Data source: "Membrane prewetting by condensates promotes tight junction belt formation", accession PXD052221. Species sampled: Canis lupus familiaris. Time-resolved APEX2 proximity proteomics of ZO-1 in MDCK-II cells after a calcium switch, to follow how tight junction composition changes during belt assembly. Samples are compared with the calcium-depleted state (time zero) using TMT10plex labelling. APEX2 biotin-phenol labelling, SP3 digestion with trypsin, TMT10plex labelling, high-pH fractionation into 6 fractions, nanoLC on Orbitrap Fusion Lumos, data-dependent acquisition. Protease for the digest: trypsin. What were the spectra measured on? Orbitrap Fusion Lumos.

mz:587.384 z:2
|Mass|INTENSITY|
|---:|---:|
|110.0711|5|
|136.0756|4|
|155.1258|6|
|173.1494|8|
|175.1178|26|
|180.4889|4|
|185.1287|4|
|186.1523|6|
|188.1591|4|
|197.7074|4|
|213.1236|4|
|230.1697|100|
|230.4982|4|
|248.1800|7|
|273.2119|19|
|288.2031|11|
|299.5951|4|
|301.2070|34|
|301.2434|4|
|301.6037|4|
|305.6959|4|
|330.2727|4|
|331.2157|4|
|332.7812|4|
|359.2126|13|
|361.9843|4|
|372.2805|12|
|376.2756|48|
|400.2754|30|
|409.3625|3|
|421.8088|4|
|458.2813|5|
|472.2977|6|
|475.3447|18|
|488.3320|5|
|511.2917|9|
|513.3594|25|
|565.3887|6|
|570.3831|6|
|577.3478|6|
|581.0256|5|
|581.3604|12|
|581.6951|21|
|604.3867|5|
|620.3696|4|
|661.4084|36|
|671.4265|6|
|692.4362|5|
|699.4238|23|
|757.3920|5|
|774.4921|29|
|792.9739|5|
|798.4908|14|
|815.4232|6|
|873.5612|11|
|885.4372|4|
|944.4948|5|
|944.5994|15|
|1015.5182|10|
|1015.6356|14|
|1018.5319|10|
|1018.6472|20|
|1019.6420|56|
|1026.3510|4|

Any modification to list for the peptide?
Yes, specifically a TMT 6/10/11-plex tag on the N-terminus and a TMT 6/10/11-plex tag on K7.

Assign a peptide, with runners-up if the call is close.
(tmt)-AVLGEVK(tmt) - secure

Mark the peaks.
230.1697 = cleaved tag, 273.2119 = a1, 301.2070 = b1, 372.2805 = a2, 376.2756 = y1, 400.2754 = b2, 475.3447 = y2, 513.3594 = b3, 570.3831 = b4, 604.3867 = y3, 661.4084 = y4, 671.4265 = a5, 699.4238 = b5, 774.4921 = y5, 798.4908 = b6, 873.5612 = y6

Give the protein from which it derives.
Elongation factor 1-gamma (A0A8I3RTB2), residues 296 to 302; the same sequence is also encoded elsewhere (other genes: 8).